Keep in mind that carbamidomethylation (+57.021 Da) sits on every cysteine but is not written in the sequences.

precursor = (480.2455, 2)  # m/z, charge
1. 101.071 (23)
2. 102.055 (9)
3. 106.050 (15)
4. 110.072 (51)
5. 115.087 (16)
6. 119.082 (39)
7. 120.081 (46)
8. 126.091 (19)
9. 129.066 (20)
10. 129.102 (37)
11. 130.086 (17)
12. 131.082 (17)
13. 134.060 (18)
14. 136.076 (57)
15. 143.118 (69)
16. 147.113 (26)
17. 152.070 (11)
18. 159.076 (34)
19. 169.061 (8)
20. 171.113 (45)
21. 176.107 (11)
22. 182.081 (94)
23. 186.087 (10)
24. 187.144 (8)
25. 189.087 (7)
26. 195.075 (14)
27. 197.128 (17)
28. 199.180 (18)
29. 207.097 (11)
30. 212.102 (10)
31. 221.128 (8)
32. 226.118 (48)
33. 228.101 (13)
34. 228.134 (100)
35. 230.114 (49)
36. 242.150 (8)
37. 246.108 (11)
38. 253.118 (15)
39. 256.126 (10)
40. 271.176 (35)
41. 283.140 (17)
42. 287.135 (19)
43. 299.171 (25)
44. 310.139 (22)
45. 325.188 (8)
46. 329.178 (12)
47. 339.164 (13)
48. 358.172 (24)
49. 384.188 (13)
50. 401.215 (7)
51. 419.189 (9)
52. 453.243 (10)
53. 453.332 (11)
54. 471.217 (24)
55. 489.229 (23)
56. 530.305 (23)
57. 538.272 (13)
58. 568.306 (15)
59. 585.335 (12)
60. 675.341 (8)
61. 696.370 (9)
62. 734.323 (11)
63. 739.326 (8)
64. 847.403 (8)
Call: TQGALPQGTS
Certainty: 99%
Lower-ranked matches: nothing close
Mods: none | Theoretical neutral mass: 958.4720 Da | Share of listed intensity explained: 18% | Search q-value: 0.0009 | From protein: Small ribosomal subunit protein uS5 (rps2, Q6NWC3) | Protein's organism: Danio rerio | Observed mass: 958.476 Da | Order not fixed by the main ion series: T1-Q2
Marked peaks:
b2 230.114
b4 358.172
y5-H2O 471.217
y5 489.229
imm. Q 101.071
b3 287.135
y1 106.050
b6 568.306
y3-H2O 246.108
y2 207.097
b5-H2O 453.243
b2-H2O 212.102
b7 696.370
y2-H2O 189.087

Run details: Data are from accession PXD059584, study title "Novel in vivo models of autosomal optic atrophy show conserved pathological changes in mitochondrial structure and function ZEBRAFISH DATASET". This sample is of Danio rerio origin. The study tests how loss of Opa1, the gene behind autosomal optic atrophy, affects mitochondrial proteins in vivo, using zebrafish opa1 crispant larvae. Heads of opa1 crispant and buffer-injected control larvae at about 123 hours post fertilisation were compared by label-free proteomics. Experimental condition: material: larval heads. The proteins were cleaved with trypsin. Acquisition instrument: Q Exactive. Multiply charged fragments may be listed at their singly charged m/z, since the data were charge-deconvoluted.